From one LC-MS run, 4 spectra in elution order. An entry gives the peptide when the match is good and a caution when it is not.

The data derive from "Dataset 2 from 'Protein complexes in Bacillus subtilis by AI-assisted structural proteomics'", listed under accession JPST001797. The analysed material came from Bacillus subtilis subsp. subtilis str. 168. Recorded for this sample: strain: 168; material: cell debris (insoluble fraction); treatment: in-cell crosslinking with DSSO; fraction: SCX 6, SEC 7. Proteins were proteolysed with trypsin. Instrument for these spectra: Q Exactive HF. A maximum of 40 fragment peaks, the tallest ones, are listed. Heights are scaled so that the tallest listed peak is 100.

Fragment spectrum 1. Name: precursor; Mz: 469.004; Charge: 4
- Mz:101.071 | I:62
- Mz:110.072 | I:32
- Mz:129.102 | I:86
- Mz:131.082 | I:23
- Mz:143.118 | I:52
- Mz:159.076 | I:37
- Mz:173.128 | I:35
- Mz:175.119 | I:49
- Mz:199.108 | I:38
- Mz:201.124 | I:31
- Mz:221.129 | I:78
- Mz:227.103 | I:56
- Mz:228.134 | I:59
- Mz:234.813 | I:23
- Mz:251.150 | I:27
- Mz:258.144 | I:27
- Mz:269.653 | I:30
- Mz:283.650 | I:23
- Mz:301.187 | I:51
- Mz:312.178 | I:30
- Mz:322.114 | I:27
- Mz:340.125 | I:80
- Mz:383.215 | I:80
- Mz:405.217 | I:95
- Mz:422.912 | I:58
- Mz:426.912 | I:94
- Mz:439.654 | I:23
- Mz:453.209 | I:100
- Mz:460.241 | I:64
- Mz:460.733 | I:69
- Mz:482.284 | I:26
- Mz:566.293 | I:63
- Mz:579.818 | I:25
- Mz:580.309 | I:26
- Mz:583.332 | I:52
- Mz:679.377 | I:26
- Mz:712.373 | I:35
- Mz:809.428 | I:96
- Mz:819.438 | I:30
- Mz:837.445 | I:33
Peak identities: 453.209 [b4] | 809.428 [y7] | 405.217 [y7^2] | 340.125 [b3] | 383.215 [y3] | 460.733 [y8-17^2] | 460.241 [y8-18^2] | 566.293 [b5] | 101.071 [imm(Q)] | 228.134 [internal VQ] | 227.103 [internal PE] | 583.332 [y5] | 175.119 [y1] | 199.108 [internal PE-28] | 159.076 [internal SA] | 712.373 [y6] | 173.128 [internal LS-28] | 837.445 [b8] | 110.072 [imm(H)] | 201.124 [internal LS] | 819.438 [b8-18] | 312.178 [y2] | 322.114 [b3-18] | 258.144 [internal SAV] | 251.150 [internal HI] | 679.377 [b6] | 482.284 [y4] | 131.082 [internal SA-28] | 283.650 [b5^2]
Proposed sequence: SDHIILSAVQPETVAHR, 99%
Molecular formula: C81H133N25O26; Intensity explained: 72%; Backbone bonds with an ion: 12 of 16; Source protein: Extracellular matrix regulatory protein A (remA, Q7WY72)

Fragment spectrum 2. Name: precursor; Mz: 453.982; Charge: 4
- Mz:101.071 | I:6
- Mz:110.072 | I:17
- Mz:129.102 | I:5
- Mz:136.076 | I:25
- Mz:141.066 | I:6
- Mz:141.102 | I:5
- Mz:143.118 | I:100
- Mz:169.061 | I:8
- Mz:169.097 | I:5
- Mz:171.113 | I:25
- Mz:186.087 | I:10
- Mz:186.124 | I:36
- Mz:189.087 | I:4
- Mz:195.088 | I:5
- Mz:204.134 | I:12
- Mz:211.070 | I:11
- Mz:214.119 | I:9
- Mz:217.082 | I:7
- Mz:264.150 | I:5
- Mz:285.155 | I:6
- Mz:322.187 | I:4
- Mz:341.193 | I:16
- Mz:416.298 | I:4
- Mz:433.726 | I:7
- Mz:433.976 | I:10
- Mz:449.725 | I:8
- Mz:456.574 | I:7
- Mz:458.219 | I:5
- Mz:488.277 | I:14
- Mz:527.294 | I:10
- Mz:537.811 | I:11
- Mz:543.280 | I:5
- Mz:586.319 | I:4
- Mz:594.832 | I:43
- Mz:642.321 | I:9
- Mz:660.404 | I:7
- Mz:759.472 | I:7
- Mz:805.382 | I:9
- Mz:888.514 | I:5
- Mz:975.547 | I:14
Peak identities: 186.124 [y2-18] | 136.076 [imm(Y)] | 110.072 [imm(H)] | 341.193 [y3] | 204.134 [y2] | 527.294 [y5] | 186.087 [b2] | 805.382 [y7] | 642.321 [y6] | 449.725 [p-17^4] | 169.061 [b2-17] | 456.574 [y12^3] | 101.071 [imm(Q)] | 129.102 [y1-18] | 458.219 [y8-18^2] | 264.150 [y5^2] | 543.280 [y14^3] | 322.187 [internal LAH]
Proposed sequence: ANM(+15.99)LAHLLQYDSVHGK, 85%
Molecular formula: C79H125N23O24S; Intensity explained: 39%; Backbone bonds with an ion: 7 of 15; Source protein: Glyceraldehyde-3-phosphate dehydrogenase 1 (gapA, P09124)

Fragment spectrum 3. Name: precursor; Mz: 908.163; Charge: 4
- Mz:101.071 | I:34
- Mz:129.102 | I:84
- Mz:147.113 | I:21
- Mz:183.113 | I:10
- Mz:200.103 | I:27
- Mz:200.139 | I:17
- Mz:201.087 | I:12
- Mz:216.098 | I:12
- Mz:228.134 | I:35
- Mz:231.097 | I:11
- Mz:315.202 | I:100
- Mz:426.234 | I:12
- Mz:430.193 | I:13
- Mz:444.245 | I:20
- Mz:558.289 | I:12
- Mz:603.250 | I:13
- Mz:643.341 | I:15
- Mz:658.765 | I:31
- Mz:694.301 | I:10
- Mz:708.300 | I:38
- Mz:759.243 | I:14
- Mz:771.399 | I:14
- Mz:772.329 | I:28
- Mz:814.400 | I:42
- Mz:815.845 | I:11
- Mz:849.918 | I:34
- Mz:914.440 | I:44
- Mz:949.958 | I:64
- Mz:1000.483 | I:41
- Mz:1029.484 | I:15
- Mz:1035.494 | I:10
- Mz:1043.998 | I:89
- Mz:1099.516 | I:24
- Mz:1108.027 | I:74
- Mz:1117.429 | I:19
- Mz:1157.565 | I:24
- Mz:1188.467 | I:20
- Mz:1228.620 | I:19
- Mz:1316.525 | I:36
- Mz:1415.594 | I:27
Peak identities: 315.202 [y3] | 1043.998 [y20^2] | 129.102 [y1-18] | 1108.027 [y21^2] | 949.958 [y18^2] | 914.440 [y17^2] | 814.400 [y15^2] | 1000.483 [y19^2] | 708.300 [b14^2] | 1316.525 [b13] | 228.134 [internal QV] | 101.071 [imm(Q)] | 849.918 [y16^2] | 658.765 [b13^2] | 772.329 [b15^2] | 200.103 [internal AQ] | 1415.594 [b14] | 1099.516 [y21-17^2] | 147.113 [y1] | 444.245 [y4] | 1188.467 [b12] | 1117.429 [b11] | 1228.620 [y11] | 200.139 [y2-18] | 643.341 [y6] | 1029.484 [y9] | 759.243 [b8] | 771.399 [y7] | 430.193 [internal DDAK] | 216.098 [internal QS] | 426.234 [y4-18] | 201.087 [internal EA] | 231.097 [internal TE] | 815.845 [b16^2] | 1035.494 [y20-17^2]
Proposed sequence: GSD(-18.01)ESDDAKTEAQVQSTAEAGQDVAKEEQAQEPAK, 20%; or GSDESD(-18.01)DAKTEAQVQSTAEAGQDVAKEEQAQEPAK, 20%; or GSDESDD(-18.01)AKTEAQVQSTAEAGQDVAKEEQAQEPAK, 20%; or GSDES(-18.01)DDAKTEAQVQSTAEAGQDVAKEEQAQEPAK, 5%
The site of the modification is ambiguous.

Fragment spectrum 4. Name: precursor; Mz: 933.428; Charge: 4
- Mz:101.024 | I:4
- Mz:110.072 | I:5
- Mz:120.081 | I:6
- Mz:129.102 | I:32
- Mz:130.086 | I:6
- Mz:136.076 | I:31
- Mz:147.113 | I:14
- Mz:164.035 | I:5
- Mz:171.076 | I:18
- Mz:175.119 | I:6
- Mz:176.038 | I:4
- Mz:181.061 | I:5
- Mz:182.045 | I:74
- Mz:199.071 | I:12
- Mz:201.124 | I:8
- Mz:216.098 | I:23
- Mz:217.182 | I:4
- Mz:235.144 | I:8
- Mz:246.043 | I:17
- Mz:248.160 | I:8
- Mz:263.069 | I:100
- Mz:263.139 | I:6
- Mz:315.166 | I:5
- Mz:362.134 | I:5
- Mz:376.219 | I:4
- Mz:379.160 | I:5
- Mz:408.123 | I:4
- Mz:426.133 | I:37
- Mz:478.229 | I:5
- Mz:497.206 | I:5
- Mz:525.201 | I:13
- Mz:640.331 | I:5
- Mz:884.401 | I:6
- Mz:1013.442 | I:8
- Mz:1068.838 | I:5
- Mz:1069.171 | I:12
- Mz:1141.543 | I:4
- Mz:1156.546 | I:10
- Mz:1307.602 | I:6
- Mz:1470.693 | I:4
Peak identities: 263.069 [b2] | 426.133 [b3] | 129.102 [y1-18] | 136.076 [imm(Y)] | 216.098 [internal TN] | 147.113 [y1] | 525.201 [b4] | 199.071 [b2-64] | 1069.171 [y28^3 isotope] | 235.144 [internal YV-28] | 201.124 [internal VT] | 1013.442 [y9] | 248.160 [y2] | 1307.602 [y23^2] | 130.086 [y1-17] | 884.401 [y8] | 263.139 [internal YV] | 362.134 [b3-64] | 478.229 [internal YVTN] | 315.166 [internal VTN] | 497.206 [a4] | 1068.838 [y28^3] | 110.072 [imm(H)] | 640.331 [y6] | 379.160 [internal TNY] | 408.123 [b3-18] | 376.219 [y4] | 1470.693 [y13] | 1141.543 [y10]
Proposed sequence: DM(+15.99)YVTNYVLANHQDQLSSYSELKEDEYTGATK at M+2, 85%
Molecular formula: C161H242N40O60S; Intensity explained: 72%; Backbone bonds with an ion: 12 of 31; Source protein: Uncharacterized FAD-linked oxidoreductase YitY (yitY, Q796P5)